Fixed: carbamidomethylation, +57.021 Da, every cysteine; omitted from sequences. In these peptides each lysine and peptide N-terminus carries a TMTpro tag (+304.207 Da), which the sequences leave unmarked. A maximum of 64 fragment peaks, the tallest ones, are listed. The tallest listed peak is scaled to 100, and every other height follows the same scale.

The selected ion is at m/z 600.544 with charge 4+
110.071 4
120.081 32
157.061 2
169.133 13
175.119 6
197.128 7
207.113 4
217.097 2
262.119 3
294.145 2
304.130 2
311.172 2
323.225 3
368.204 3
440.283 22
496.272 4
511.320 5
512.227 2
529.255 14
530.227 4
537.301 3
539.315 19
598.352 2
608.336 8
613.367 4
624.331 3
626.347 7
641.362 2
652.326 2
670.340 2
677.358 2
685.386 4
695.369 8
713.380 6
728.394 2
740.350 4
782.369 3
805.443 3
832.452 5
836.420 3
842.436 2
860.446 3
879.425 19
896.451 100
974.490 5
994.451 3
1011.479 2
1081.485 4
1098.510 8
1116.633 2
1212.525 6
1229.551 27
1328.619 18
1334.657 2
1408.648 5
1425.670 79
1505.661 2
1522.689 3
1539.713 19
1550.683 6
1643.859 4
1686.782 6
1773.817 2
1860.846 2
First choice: AYSSFNPVMSDPNRPPCR
Assignment confidence: 99%
PTMs: only the fixed ones
Chemical formula: C97[13C]7H160N28[15N]2O31S2
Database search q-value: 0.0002
Protein match: Carboxypeptidase E (Cpe, P15087)
Precursor neutral mass: 2398.147 Da
Peak annotations:
110.071 4 ?
120.081 32 imm(F)
157.061 2 ?
169.133 13 int PV-CO
175.119 6 y_1
197.128 7 int PV
207.113 4 ?
217.097 2 ?
262.119 3 int FN
294.145 2 ?
304.130 2 ?
311.172 2 int NPV
323.225 3 ?
368.204 3 int PNR
440.283 22 ?
496.272 4 ?
511.320 5 a_2
512.227 2 y_4-NH3
529.255 14 y_4
530.227 4 int PVMSD
537.301 3 ?
539.315 19 b_2
598.352 2 a_3
608.336 8 b_3-H2O
613.367 4 ?
624.331 3 ?
626.347 7 b_3
641.362 2 ?
652.326 2 ?
670.340 2 ?
677.358 2 ?
685.386 4 a_4
695.369 8 b_4-H2O
713.380 6 b_4
728.394 2 ?
740.350 4 ?
782.369 3 y_6-NH3
805.443 3 ?
832.452 5 a_5
836.420 3 ?
842.436 2 b_5-H2O
860.446 3 b_5
879.425 19 y_7-NH3
896.451 100 y_7
974.490 5 b_6
994.451 3 y_8-NH3
1011.479 2 y_8
1081.485 4 y_9-NH3
1098.510 8 y_9
1116.633 2 ?
1212.525 6 y_10-NH3
1229.551 27 y_10
1328.619 18 y_11
1334.657 2 ?
1408.648 5 y_12-NH3
1425.670 79 y_12
1505.661 2 ?
1522.689 3 y_13-NH3
1539.713 19 y_13
1550.683 6 ?
1643.859 4 ?
1686.782 6 y_14
1773.817 2 y_15
1860.846 2 y_16

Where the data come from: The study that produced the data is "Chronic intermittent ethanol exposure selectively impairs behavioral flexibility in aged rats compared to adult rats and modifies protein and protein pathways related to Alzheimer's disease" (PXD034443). Source organism: Rattus norvegicus. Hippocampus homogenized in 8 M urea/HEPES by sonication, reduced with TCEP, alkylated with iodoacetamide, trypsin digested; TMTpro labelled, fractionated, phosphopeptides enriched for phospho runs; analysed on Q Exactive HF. Sample conditions: material: hippocampus; time: young adult (8 weeks old at start); tmt mix: ethanol gavage and water gavage rats; fraction: 9. Proteolytic enzyme: trypsin. Note that the instrument was Q Exactive HF.